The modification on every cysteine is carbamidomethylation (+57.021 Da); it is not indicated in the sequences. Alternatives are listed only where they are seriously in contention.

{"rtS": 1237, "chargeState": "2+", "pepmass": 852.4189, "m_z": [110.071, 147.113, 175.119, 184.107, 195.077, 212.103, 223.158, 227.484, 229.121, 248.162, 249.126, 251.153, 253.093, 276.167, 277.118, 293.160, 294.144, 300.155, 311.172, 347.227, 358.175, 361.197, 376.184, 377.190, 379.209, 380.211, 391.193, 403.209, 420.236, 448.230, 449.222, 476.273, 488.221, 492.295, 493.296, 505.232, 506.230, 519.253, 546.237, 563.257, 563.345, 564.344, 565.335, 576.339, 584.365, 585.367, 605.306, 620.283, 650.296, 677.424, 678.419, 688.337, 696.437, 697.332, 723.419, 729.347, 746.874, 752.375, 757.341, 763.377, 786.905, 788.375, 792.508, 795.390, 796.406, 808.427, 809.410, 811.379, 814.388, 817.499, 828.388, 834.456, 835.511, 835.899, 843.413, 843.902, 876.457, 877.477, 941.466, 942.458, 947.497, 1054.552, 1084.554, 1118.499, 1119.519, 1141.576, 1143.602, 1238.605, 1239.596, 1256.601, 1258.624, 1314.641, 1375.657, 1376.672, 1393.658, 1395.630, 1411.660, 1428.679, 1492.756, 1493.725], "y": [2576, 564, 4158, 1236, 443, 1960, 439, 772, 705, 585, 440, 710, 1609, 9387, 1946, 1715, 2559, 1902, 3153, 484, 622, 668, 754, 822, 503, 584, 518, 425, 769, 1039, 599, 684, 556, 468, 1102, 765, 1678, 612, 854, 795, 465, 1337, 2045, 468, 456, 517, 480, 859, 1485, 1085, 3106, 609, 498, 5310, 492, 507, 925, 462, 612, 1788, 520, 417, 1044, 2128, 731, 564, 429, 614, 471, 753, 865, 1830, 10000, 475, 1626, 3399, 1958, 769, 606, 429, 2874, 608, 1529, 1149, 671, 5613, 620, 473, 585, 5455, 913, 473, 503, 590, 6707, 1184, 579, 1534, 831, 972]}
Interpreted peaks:
y2	276.167
y12	1393.658
y10	1141.576
y11	1256.601
y12^2	697.332
y1	175.119
precursor-NH3^2	843.902
b3	311.172
y8	947.497
imm(H)	110.071
b3-NH3	294.144
y14^2	795.390
b2	212.103
y7	876.457
y6	763.377
b3-H2O	293.160
precursor-H2O^2	843.413
internal HN(deam)	253.093
b13	1428.679
y9	1084.554
y5	650.296
a2	184.107
b4	448.230
y13^2	746.874
b8	828.388
b6	620.283
b5-NH3	546.237
y13	1492.756
b5	563.257
a4	420.236
y4	519.253
b7	757.341
y12-H2O^2	688.337
b10	1054.552
b9	941.466
y12-H2O 13C	1376.672
y11-NH3	1239.596
b13-NH3	1411.660
internal LMQD	488.221
y3	391.193
a7	729.347
internal GHAL	379.209
y12-H2O	1375.657
y11-H2O	1238.605
b2-NH3	195.077
Proposed peptides:
#1 NPVHN(deam)GHALLMQDTR: 99%
Modifications: deamidation on N5
Monoisotopic mass: 1702.8209 Da
Explained intensity: 61%
Bond coverage: 14 of 14
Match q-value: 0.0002
Species: Bos taurus
Measured neutral mass: 1702.823 Da

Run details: Material from Bos taurus was analysed. Sample details: strain: Holstein; material: rumen epithelium. Protease for the digest: trypsin. These are HCD spectra acquired on Q Exactive HF.